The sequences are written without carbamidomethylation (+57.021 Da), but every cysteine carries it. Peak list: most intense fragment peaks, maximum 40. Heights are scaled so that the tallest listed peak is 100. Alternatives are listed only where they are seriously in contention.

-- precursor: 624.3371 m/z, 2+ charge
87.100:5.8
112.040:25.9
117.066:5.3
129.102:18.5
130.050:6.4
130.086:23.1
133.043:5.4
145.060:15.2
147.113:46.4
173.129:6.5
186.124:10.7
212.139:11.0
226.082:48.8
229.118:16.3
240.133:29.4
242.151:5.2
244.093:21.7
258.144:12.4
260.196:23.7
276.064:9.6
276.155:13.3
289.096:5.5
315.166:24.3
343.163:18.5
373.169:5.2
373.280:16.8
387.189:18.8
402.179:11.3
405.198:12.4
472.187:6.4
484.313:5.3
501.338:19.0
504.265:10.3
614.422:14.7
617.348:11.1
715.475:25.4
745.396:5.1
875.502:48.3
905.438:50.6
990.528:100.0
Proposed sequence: GSIDCTIQILK
Estimated probability: 0.99
Other candidates: none close
Modified residues: only the fixed ones
Chemical formula: C53H94N14O18S
Calculated mass: 1246.6591 Da
Mass error: +0.4 ppm
Matched intensity: 58%
Precursor neutral mass: 1246.660 Da
Order taken from the database: G1-S2
Annotated peaks: a2 = 117.07, y1-H2O = 129.10, y1-NH3 = 130.09, Imm-C(cam) = 133.04, b2 = 145.06, y1 = 147.11, int ID = 229.12, b3-H2O = 240.13, int IQ = 242.15, b3 = 258.14, y2 = 260.20, int DC = 276.06, b4 = 373.17, y3 = 373.28, y4-NH3 = 484.31, y4 = 501.34, y5 = 614.42, y6 = 715.48, y7 = 875.50, y8 = 990.53

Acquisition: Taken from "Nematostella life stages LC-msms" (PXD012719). The biological material was derived from Nematostella vectensis. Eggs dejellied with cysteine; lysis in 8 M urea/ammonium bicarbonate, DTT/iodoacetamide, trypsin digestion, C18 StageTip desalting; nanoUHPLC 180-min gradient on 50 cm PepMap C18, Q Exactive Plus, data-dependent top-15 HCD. The sample was digested using trypsin. The software merged each recognised isotope cluster into one peak at charge 1.